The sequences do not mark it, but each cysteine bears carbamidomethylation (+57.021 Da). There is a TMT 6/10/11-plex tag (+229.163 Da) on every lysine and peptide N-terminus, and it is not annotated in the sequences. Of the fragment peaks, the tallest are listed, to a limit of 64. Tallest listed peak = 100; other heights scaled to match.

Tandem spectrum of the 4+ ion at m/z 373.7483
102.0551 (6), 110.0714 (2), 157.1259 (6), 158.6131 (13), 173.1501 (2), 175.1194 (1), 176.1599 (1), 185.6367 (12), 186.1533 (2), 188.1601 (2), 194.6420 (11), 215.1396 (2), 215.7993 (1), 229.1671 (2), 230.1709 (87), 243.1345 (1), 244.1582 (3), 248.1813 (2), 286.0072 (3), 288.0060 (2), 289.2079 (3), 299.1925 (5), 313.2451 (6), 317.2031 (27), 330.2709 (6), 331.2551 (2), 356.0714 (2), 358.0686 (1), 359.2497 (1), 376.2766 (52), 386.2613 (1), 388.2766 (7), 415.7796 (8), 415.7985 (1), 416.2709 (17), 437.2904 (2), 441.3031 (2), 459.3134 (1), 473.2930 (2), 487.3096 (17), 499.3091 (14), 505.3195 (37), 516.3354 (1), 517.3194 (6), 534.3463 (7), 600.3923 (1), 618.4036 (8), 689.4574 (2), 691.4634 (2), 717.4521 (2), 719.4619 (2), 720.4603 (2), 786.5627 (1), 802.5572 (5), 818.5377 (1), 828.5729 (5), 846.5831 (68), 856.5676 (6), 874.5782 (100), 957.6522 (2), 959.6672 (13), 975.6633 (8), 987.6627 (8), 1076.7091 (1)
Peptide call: SVTKLEK (0.99)
Molecular formula: C59[13C]12H125N12[15N]3O18
Calculated mass: 1490.9641 Da
Precursor error: +0.0 ppm
Intensity explained: 79%
Backbone bonds with an ion: 6 of 6
From protein: Tropomyosin alpha-1 chain (TPM1, P09493)
Residues: 245-251
Protein's organism: Homo sapiens
Observed mass: 1490.964 Da
Order not fixed by the main ion series: none
Identified fragments: 376.2766: y1, 505.3195: y2, 618.4036: y3, 975.6633: y4, 1076.7091: y5, 317.2031: b1, 416.2709: b2, 517.3194: b3, 874.5782: b4, 987.6627: b5, 359.2497: y1-NH3, 487.3096: y2-H2O, 244.1582: y2-H2O 2+, 600.3923: y3-H2O, 957.6522: y4-H2O, 499.3091: b3-H2O, 856.5676: b4-H2O, 289.2079: a1, 388.2766: a2, 846.5831: a4, 959.6672: a5, 215.1396: LE-CO internal, 243.1345: LE internal, 441.3031: TK-H2O internal, 459.3134: TK internal, 102.0551: E immonium, 230.1709: cleaved tag

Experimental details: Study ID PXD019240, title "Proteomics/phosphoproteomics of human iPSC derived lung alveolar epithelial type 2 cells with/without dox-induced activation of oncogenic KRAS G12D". Source species: Homo sapiens. Conditions of this sample: strain: iPSC line with NKX2-1 GFP and SFTPC tdTomato reporters; material: iPSC-derived alveolar epithelial type 2 cells; genotype: doxycycline-inducible KRAS G12D in AAVS1; extract: whole proteome; tmt mix: doxycycline vs vehicle. Peptides were generated by digestion with trypsin. Source instrument: Q Exactive HF-X. Fragments with a clear isotope pattern were recalculated as singly charged ions.